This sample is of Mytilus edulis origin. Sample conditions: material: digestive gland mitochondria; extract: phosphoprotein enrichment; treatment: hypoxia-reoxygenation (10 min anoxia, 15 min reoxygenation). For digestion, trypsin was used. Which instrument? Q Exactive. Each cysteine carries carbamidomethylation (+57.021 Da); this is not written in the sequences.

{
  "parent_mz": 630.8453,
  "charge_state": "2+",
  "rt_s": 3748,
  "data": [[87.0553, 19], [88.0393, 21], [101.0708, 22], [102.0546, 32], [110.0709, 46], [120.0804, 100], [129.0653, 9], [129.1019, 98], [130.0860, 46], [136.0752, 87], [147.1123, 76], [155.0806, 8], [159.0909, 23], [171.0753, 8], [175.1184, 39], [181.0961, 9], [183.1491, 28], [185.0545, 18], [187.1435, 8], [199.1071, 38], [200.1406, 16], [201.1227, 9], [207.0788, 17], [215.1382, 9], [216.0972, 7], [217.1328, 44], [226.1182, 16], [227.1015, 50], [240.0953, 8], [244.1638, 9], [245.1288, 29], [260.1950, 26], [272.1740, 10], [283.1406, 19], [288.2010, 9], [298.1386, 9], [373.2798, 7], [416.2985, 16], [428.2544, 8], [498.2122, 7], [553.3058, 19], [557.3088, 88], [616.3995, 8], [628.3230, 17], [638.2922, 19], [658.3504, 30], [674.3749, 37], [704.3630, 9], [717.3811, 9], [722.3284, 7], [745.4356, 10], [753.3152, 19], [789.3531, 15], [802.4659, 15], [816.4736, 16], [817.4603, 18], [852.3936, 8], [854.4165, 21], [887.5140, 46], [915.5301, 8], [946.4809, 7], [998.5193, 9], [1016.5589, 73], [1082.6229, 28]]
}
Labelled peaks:
y1: 147.1123
y2: 260.1950
y3: 373.2798
y5: 616.3995
y6: 745.4356
y7: 816.4736
y8: 887.5140
y9: 1016.5589
y10²⁺: 557.3088
b2: 245.1288
y1-H2O: 129.1019
y1-NH3: 130.0860
a2: 217.1328
internal PEA: 298.1386
immonium D: 88.0393
immonium E: 102.0546
immonium F: 120.0804
Putative peptide: FPEAAEKDILK, probability 0.99
Mods: none | Error: -0.1 ppm | Explained intensity: 46% | Taxon: Mytilus edulis | Precursor neutral mass: 1259.676 Da | Stretches of unproven order: K7-D8